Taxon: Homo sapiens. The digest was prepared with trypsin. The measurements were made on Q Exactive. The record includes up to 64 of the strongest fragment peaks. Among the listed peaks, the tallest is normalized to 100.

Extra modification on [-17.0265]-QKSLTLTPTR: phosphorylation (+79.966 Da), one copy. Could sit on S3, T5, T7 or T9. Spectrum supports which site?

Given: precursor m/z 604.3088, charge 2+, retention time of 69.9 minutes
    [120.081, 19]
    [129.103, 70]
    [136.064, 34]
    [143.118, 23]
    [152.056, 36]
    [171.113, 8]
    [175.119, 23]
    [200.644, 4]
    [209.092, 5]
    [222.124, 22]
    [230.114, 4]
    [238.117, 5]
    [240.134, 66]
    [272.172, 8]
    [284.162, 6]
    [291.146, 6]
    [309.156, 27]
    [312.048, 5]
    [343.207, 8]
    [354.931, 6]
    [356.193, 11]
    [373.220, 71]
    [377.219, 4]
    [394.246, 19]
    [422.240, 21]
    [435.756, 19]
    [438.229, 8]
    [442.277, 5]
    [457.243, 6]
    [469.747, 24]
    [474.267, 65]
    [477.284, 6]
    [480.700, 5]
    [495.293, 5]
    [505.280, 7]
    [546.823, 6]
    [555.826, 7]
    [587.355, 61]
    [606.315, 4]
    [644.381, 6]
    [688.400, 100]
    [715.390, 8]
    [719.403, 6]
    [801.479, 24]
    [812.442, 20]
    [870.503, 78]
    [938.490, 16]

Agreement with y6 at 688.400 and y7 at 801.479 is found for S3 but not for T5. y4 at 474.267, y5 at 587.355 and y6 at 688.400 will fit S3 but will not fit T7. The fragment evidence, y3 at 373.220, y4 at 474.267 and y6 at 688.400, agrees with S3 but not with T9. The site is S3, and the peptide is written [-17.0265]-QKS[+79.9663]LTLTPTR.

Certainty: high, 99%
Labelled peaks: 175.119 -> y1 | 222.124 -> b2-H2O | 240.134 -> b2 | 309.156 -> b3-H3PO4 | 356.193 -> y3-NH3 | 373.220 -> y3 | 422.240 -> b4-H3PO4 | 435.756 -> y8-H3PO4++ | 457.243 -> y4-NH3 | 474.267 -> y4 | 587.355 -> y5 | 688.400 -> y6 | 801.479 -> y7 | 870.503 -> y8-H3PO4